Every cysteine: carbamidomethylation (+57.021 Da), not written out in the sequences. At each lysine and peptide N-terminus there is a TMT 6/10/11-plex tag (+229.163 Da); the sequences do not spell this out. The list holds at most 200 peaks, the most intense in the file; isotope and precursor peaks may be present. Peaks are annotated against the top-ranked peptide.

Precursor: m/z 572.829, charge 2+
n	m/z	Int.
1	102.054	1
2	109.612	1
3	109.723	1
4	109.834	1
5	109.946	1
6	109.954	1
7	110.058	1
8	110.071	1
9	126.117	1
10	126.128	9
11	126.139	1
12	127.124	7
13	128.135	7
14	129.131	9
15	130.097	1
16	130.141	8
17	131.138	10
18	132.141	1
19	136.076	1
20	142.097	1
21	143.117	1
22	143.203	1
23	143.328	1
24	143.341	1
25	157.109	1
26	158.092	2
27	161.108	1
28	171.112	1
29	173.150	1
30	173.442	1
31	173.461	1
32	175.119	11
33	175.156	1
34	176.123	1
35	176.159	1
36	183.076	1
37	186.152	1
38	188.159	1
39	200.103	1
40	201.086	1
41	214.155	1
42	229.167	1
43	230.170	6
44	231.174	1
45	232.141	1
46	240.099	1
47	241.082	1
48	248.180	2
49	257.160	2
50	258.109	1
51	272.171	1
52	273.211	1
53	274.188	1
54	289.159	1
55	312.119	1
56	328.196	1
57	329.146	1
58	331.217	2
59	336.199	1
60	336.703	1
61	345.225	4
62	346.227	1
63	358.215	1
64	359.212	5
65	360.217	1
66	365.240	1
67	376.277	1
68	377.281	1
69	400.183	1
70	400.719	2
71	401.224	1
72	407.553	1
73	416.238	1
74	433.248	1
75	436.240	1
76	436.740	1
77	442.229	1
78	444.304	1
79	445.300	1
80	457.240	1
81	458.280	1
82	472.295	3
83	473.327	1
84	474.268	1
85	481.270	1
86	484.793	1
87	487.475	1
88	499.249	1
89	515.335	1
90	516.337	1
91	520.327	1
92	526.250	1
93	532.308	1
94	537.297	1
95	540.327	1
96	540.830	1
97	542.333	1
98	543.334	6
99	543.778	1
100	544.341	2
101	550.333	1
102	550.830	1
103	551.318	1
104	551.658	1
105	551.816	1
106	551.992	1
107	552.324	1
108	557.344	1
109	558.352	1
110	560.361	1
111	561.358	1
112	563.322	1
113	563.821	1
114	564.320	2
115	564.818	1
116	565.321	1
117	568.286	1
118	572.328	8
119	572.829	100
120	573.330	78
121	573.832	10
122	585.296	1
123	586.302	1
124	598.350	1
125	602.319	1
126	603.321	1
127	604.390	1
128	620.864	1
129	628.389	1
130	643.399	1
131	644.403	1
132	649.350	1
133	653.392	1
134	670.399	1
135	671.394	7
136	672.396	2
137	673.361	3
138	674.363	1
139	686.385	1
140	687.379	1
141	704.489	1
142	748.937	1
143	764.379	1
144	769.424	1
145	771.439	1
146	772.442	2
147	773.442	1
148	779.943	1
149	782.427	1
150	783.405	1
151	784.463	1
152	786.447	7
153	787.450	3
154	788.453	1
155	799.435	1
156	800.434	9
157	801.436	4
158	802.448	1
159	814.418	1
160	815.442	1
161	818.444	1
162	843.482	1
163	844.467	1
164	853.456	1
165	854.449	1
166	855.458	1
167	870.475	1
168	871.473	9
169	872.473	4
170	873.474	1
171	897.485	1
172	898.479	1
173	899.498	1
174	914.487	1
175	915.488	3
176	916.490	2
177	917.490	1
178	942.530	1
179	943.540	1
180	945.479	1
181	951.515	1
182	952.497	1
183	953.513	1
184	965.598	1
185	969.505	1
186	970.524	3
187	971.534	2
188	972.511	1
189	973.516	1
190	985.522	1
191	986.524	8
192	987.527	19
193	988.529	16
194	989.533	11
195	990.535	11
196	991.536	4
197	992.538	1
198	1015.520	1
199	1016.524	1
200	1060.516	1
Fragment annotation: [(572.829, "parent++"), (573.330, "parent++ iso1"), (175.119, "y1"), (573.832, "parent++ iso2"), (131.138, "tag reporter"), (871.473, "b6"), (129.131, "tag reporter"), (800.434, "b5"), (126.128, "tag reporter"), (130.141, "tag reporter"), (128.135, "tag reporter"), (127.124, "tag reporter"), (671.394, "b4"), (786.447, "y7"), (543.334, "b3"), (230.170, "whole tag"), (359.212, "b1"), (345.225, "y3"), (872.473, "b6 iso1"), (801.436, "b5 iso1"), (472.295, "b2"), (673.361, "y6"), (787.450, "y7 iso1"), (257.160, "y2-NH3"), (331.217, "a1"), (672.396, "b4 iso1"), (158.092, "y1-NH3"), (564.320, "parent-NH3++"), (544.341, "b3 iso1"), (772.442, "a5"), (563.821, "parent-H2O++"), (602.319, "y5"), (843.482, "a6"), (328.196, "y3-NH3"), (674.363, "y6 iso1"), (274.188, "y2"), (176.123, "y1 iso1"), (258.109, "internal QE"), (564.818, "parent-NH3++ iso1"), (360.217, "b1 iso1"), (773.442, "a5 iso1"), (643.399, "a4"), (143.117, "internal AV-CO"), (854.449, "b6-NH3"), (346.227, "y3 iso1"), (444.304, "a2"), (329.146, "internal AQE"), (474.268, "y4"), (585.296, "y5-NH3"), (783.405, "b5-NH3"), (157.109, "y1-H2O"), (855.458, "b6-NH3 iso1"), (171.112, "internal AV"), (853.456, "b6-H2O"), (515.335, "a3"), (200.103, "internal AQ"), (231.174, "whole tag iso1"), (565.321, "parent-NH3++ iso2"), (201.086, "internal EA"), (873.474, "b6 iso2"), (782.427, "b5-H2O"), (442.229, "internal LAQE"), (457.240, "y4-NH3"), (788.453, "y7 iso2"), (126.117, "tag reporter"), (132.141, "tag reporter iso1"), (400.183, "internal AQEA"), (586.302, "y5-NH3 iso1"), (603.321, "y5 iso1"), (953.513, "b7-NH3"), (644.403, "a4 iso1"), (769.424, "y7-NH3"), (240.099, "internal QE-H2O"), (183.076, "internal EA-H2O"), (102.054, "immonium E"), (516.337, "a3 iso1")]
Proposed peptide: ELAQEAVR
Confidence: 99%
Mods: only the fixed ones
Calculated mass: 1143.6451 Da
Matched intensity: 73%
Cleavages seen: 7 of 7
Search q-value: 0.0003
Observed mass: 1143.643 Da

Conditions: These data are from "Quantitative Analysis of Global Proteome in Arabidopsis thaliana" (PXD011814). The analysed material came from Arabidopsis thaliana. Protease: trypsin. Spectra were recorded on Q Exactive using HCD fragmentation.